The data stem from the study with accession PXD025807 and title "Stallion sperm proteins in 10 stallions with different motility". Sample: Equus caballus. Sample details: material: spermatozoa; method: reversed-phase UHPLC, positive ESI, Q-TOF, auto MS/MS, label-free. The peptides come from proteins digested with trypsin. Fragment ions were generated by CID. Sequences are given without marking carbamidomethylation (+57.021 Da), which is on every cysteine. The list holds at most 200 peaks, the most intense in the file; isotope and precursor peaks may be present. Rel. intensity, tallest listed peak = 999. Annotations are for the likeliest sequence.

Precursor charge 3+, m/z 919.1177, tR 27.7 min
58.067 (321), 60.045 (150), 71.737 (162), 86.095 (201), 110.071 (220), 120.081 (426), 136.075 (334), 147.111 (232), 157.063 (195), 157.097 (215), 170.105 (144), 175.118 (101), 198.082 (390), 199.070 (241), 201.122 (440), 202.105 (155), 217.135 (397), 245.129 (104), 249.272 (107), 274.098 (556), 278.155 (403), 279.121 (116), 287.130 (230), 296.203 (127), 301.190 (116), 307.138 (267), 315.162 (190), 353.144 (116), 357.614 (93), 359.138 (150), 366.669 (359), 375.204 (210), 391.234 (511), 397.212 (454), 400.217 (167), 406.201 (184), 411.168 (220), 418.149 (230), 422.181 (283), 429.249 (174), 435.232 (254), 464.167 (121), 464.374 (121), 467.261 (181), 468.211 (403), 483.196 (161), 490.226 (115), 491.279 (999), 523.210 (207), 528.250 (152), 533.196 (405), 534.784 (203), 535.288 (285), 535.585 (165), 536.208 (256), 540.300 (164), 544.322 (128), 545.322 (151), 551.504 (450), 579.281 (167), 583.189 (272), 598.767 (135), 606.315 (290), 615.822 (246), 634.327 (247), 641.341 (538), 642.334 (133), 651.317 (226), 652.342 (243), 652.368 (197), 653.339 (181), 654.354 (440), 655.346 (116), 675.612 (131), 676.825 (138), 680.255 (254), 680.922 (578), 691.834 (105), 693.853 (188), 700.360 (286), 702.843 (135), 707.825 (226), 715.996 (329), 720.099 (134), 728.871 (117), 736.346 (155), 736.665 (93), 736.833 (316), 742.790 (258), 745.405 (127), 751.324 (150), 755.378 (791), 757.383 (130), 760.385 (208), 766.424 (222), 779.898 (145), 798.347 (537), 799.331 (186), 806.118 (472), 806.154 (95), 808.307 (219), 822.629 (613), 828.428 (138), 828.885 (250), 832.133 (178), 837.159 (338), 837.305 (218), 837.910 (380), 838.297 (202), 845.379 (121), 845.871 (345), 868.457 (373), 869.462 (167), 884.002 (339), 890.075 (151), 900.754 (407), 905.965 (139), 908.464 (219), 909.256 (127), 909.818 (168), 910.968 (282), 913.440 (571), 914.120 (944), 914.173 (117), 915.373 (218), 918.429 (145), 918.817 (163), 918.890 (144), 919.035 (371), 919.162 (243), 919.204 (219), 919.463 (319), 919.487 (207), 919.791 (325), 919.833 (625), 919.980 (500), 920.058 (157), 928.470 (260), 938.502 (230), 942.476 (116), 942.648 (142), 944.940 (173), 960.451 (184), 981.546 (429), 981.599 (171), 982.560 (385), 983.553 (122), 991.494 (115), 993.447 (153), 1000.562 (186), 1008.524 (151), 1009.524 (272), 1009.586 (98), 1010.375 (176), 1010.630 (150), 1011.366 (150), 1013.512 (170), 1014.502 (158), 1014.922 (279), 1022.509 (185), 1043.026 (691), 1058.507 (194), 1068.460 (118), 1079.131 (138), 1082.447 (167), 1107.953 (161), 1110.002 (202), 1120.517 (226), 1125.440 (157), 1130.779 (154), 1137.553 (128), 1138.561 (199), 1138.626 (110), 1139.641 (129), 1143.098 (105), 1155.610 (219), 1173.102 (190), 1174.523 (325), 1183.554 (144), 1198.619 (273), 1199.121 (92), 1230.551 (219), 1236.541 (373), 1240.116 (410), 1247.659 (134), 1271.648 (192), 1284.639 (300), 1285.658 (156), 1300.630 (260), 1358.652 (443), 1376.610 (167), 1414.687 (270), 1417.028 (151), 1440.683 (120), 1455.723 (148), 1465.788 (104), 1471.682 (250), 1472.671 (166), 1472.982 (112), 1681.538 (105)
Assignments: 60.045 imm(S), 86.095 imm(L/I), 110.071 imm(H), 120.081 imm(F), 136.075 imm(Y), 147.111 y1, 278.155 y2, 375.204 int INF, 391.234 y3, 490.226 int DINF, 491.279 b8^2, 528.250 b4, 534.784 b9^2, 634.327 b11-17^2, 641.341 b5, 652.342 y5, 707.825 y12^2, 736.346 y13^2, 755.378 b6, 868.457 b7, 869.462 b7 iso1, 913.440 p-17^3, 981.546 b8, 991.494 y8-17, 1008.524 y8, 1120.517 y9-17, 1137.553 y9, 1138.561 b10-17, 1155.610 b10, 1174.523 b21-17^2, 1284.639 b11, 1300.630 y10, 1414.687 y12, 1455.723 b14, 1471.682 y13
Sequence: HLYNINLLSSEGGGYEQDINFLMK 99%
Mods: none | Elemental formula: C123H187N31O39S | Monoisotopic mass: 2754.3323 Da | Matched intensity: 22% | Bond coverage: 16 of 23 | Source protein: Angiotensin-converting enzyme (ACE, F6ZSR4) | Organism: Equus caballus | Precursor neutral mass: 2754.331 Da | Order not shown by the fragments: H1-N4, Q17-I19, N20-F21